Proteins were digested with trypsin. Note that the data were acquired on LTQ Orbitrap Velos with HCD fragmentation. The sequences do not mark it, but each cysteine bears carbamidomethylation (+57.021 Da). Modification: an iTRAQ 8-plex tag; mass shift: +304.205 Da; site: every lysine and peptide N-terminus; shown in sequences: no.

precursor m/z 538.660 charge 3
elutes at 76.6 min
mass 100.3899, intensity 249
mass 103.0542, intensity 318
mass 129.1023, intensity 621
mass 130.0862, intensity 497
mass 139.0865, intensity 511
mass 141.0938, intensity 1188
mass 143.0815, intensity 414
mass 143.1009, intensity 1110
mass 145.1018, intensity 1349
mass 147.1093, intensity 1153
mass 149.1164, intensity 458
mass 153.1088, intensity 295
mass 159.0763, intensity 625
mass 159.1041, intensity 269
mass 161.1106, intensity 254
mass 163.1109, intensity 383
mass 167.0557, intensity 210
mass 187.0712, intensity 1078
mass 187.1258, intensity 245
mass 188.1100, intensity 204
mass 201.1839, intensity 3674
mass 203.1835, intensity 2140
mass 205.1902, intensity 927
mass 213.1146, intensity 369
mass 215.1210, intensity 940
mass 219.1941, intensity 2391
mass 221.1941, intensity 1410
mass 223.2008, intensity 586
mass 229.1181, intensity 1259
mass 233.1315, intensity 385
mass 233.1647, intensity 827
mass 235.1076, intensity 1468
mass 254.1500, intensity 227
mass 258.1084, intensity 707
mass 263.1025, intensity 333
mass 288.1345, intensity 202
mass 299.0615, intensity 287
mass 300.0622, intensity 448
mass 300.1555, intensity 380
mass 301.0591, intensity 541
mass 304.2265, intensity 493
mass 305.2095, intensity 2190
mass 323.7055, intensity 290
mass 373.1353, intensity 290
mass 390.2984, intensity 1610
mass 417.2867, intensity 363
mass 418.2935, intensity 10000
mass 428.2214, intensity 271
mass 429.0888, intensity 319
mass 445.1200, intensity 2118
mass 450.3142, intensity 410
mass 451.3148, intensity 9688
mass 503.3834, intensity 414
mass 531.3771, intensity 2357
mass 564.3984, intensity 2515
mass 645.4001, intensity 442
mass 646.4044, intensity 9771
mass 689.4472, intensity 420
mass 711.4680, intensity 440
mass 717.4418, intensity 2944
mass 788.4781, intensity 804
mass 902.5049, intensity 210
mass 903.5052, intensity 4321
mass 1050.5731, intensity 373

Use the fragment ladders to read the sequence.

For the precursor at m/z 538.660 in charge state 3+, the neutral mass is 1612.958 Da.

y series (read from the C-terminus; start 19.018, water plus a proton):
y1 451.3148: +432.2970 = K(+304.21)
y2 564.3984: +113.0836 = L/I
y3 711.4680: +147.0696 = F
Last y ion to whole peptide (MH+): 902.50 = a gap, not read here

Series: b; read from: N-terminus; start: a proton (1.007):
b1 418.2935: +417.2862 = L/I with the terminal +304.21
b2 531.3771: +113.0836 = L/I
b3 646.4044: +115.0273 = D
b4 717.4418: +71.0374 = A
b5 788.4781: +71.0363 = A
b6 903.5052: +115.0271 = D
b7 1050.5731: +147.0679 = F
Last b ion to whole peptide (MH+, less water): 545.38 = a gap (could be K(+304.21) + L/I, in either order)

With a calculated mass of 1612.965 Da, ILDAADFIK is the matched peptide. Note that the steps do not separate L from I.

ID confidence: 99%
Fragment assignments:
- 143.0815: AA internal
- 159.0763: DA-CO internal
- 187.0712: DA internal
- 229.1181: LD internal
- 235.1076: DF-CO internal
- 258.1084: DAA internal
- 263.1025: DF internal
- 300.1555: LDA internal
- 305.2095: whole tag
- 373.1353: DAAD internal
- 390.2984: a1
- 418.2935: b1
- 451.3148: y1
- 503.3834: a2
- 531.3771: b2
- 564.3984: y2
- 646.4044: b3
- 689.4472: a4
- 711.4680: y3
- 717.4418: b4
- 788.4781: b5
- 903.5052: b6
- 1050.5731: b7